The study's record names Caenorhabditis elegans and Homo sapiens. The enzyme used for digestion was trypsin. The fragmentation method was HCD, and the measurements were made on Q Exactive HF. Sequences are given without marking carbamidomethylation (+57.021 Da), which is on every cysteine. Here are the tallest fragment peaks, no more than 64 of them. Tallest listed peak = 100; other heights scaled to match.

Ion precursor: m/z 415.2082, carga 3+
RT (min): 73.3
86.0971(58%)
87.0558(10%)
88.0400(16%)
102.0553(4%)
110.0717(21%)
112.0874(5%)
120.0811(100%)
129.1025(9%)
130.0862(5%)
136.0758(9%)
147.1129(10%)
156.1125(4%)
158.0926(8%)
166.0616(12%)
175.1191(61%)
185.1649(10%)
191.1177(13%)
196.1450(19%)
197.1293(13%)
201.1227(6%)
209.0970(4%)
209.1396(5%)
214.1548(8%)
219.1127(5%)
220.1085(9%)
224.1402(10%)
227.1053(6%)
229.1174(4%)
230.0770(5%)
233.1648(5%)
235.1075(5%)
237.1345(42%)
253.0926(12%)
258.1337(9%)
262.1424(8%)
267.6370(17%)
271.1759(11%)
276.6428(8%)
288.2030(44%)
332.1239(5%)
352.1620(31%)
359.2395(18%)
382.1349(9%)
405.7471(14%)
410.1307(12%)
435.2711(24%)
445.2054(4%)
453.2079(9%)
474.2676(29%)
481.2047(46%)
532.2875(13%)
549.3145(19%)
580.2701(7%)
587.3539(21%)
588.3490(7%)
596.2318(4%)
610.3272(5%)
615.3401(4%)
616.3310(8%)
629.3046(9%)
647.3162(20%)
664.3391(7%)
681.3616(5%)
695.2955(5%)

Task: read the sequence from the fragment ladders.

Taking the precursor at m/z 415.2082 with its charge of 3+, we get a neutral mass of 1242.603 Da.

y ions read from the C-terminal end; the starting point is water plus a proton (19.018):
y1 175.1191: +156.1013 = R
y2 288.2030: +113.0839 = L/I
y3 435.2711: +147.0681 = F
y4 549.3145: +114.0434 = N
y5 664.3391: +115.0246 = D
What remains between the final y ion and the whole peptide (MH+)? 579.27 = residues left unassigned

b ladder as read from the N-terminus, with a proton (1.007) as the base:
b2 237.1345: +236.1272 = a gap that could be H + V
b3 352.1620: +115.0275 = D
b4 481.2047: +129.0427 = E
b5 580.2701: +99.0654 = V
b6 695.2955: +115.0254 = D

These singly charged ions give only part of the sequence: [236.1272]DEVDNFLR. I and L are not distinguished.

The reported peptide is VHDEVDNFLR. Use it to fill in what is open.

236.1272 = VH (calculated 236.127)
Peptide mass: 1242.599 Da (calculated).

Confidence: 99%
Explained peaks: 175.12 (y1), 288.20 (y2), 435.27 (y3), 549.31 (y4), 664.34 (y5), 237.13 (b2), 352.16 (b3), 481.20 (b4), 580.27 (b5), 695.30 (b6), 158.09 (y1-NH3), 271.18 (y2-NH3), 532.29 (y4-NH3), 647.32 (y5-NH3), 209.14 (a2), 453.21 (a4), 201.12 (internal EV-CO), 229.12 (internal EV), 230.08 (internal DN), 253.09 (internal HD), 382.13 (internal HDE), 86.10 (imm(L/I)), 87.06 (imm(N)), 88.04 (imm(D)), 102.06 (imm(E)), 110.07 (imm(H)), 112.09 (imm(R-NH3)), 120.08 (imm(F))